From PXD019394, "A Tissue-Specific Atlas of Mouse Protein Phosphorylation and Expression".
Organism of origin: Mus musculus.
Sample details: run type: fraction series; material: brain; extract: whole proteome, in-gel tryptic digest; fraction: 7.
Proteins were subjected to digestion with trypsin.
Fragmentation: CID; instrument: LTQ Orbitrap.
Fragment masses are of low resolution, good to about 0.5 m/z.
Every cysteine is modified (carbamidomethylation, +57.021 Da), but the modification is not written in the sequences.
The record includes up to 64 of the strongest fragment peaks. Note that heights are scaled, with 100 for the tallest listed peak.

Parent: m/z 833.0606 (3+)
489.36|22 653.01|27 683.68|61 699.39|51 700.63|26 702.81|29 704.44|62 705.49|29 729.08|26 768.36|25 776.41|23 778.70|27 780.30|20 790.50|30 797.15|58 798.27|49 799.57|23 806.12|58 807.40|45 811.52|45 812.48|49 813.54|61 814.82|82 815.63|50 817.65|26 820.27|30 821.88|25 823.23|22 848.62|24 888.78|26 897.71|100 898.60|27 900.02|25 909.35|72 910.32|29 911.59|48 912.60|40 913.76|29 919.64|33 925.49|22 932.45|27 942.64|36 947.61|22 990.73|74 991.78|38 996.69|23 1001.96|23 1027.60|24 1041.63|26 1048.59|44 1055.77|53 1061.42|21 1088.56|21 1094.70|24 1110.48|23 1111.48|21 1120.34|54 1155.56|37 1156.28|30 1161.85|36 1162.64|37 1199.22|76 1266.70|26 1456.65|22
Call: VLM[+15.9949]EDDDLYSCVVENPISQVR
Estimated probability: 0.90
Modified residues: oxidation on M3
Formula: C105H169N27O39S2
Protein's organism: Mus musculus
Order taken from the database: V1-Y9, S10-V12, P16-S18, Q19-R21
Fragment ions:
489.36|22(y4+ or b4+) 653.01|27(n/a) 683.68|61(n/a) 699.39|51(y6+) 700.63|26(n/a) 702.81|29(n/a) 704.44|62(n/a) 705.49|29(n/a) 729.08|26(b12++) 768.36|25(n/a) 776.41|23(n/a) 778.70|27(b13++) 780.30|20(n/a) 790.50|30(n/a) 797.15|58(n/a) 798.27|49(n/a) 799.57|23(n/a) 806.12|58(n/a) 807.40|45(n/a) 811.52|45(n/a) 812.48|49(n/a) 813.54|61(y7+) 814.82|82(n/a) 815.63|50(n/a) 817.65|26(n/a) 820.27|30(n/a) 821.88|25(n/a) 823.23|22(n/a) 848.62|24(n/a) 888.78|26(n/a) 897.71|100(n/a) 898.60|27(n/a) 900.02|25(b15++) 909.35|72(n/a) 910.32|29(n/a) 911.59|48(n/a) 912.60|40(n/a) 913.76|29(n/a) 919.64|33(n/a) 925.49|22(y8-NH3+) 932.45|27(n/a) 942.64|36(y8+) 947.61|22(y16++ or b8+) 990.73|74(n/a) 991.78|38(n/a) 996.69|23(n/a) 1001.96|23(n/a) 1027.60|24(n/a) 1041.63|26(y9+) 1048.59|44(b18++) 1055.77|53(n/a) 1061.42|21(n/a) 1088.56|21(n/a) 1094.70|24(n/a) 1110.48|23(b9+) 1111.48|21(n/a) 1120.34|54(n/a) 1155.56|37(n/a) 1156.28|30(n/a) 1161.85|36(n/a) 1162.64|37(n/a) 1199.22|76(n/a) 1266.70|26(n/a) 1456.65|22(b12+)